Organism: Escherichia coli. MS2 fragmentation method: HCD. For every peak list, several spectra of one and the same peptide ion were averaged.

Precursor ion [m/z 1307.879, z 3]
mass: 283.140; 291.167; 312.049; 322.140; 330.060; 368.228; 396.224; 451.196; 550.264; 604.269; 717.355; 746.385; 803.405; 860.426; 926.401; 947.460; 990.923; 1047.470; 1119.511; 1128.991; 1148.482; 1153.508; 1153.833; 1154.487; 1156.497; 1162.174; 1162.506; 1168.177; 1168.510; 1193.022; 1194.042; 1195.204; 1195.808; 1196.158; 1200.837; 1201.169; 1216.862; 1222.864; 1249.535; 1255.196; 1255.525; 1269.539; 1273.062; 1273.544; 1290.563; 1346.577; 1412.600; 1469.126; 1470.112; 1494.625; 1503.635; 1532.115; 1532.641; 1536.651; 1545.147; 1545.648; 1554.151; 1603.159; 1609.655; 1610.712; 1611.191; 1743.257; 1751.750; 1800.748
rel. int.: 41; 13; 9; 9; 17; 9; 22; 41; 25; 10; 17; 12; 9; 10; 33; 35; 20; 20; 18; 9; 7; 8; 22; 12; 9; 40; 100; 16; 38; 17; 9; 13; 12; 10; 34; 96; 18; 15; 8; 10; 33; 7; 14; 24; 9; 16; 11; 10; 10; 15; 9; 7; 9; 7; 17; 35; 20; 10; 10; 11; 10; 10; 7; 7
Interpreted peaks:
m/z 291.167: y3
m/z 451.196: y4
m/z 550.264: y5
m/z 746.385: y7
m/z 803.405: y8
m/z 860.426: y9
m/z 947.460: y10
m/z 1119.511: y12
m/z 1494.625: y15
m/z 1609.655: y16
m/z 926.401: y19^2+
m/z 990.923: y20^2+
m/z 1047.470: y21^2+
m/z 1128.991: y22^2+
m/z 1193.022: y24^2+
m/z 1346.577: y26^2+
m/z 1469.126: y28^2+
m/z 1603.159: y30^2+
m/z 1800.748: y34^2+
m/z 1200.837: y34^3+
m/z 1255.196: y35^3+
m/z 322.140: b3
m/z 604.269: b6
m/z 717.355: b7
m/z 1503.635: y29-H3PO4^2+
m/z 1554.151: y30-H3PO4^2+
m/z 1610.712: y31-H3PO4^2+
m/z 1751.750: y34-H3PO4^2+
m/z 1148.482: b21-NH3^2+
m/z 283.140: internal-PGQ
m/z 396.224: internal-PGQI
m/z 1201.169: y34^3+ iso1
m/z 1255.525: y35^3+ iso1
m/z 1611.191: y31-H3PO4^2+ iso1
Rank 1: SAYPGQITS[Phospho]NMFC[Carbamidomethyl]AGYLEGGKDSC[Carbamidomethyl]QGDSGGPVVC[Carbamidomethyl]SGK (probable); else SAYPGQIT[Phospho]SNMFC[Carbamidomethyl]AGYLEGGKDSC[Carbamidomethyl]QGDSGGPVVC[Carbamidomethyl]SGK (outside chance)
The peaks do not settle the modification site.
Modified residues: phosphorylation on S9, carbamidomethylation on C13, carbamidomethylation on C24 and carbamidomethylation on C34
Elemental formula: C159H246N45O61PS4
Explained intensity: 56%
Stretches of unproven order: S1-A2, P4-Q6, T8-S9, N10-M11, F12-C13, A14-G15, G19-K21, S23-Q25, G26-D27, P31-V32, S35-K37